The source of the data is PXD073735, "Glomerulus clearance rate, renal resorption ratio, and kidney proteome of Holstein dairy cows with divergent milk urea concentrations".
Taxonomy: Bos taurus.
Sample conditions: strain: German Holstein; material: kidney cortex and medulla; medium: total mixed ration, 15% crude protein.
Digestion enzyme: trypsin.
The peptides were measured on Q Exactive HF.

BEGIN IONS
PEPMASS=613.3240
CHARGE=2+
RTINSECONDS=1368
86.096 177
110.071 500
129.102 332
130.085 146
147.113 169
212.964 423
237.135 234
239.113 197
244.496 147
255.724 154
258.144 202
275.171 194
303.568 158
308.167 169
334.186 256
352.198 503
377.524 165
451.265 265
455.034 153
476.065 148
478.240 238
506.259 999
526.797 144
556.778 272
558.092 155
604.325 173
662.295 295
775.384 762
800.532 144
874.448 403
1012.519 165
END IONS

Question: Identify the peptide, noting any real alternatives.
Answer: {"LTHVLEEEQK": "99%"}

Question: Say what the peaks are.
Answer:
86.096,immonium L/I
110.071,immonium H
129.102,y1-18
130.085,y1-17
147.113,y1
237.135,int(HV)
239.113,int(TH)
258.144,y2-17
275.171,y2
334.186,b3-18
352.198,b3
451.265,b4
506.259,y8^2
556.778,y9^2
604.325,precursor-18^2
662.295,y5
775.384,y6
874.448,y7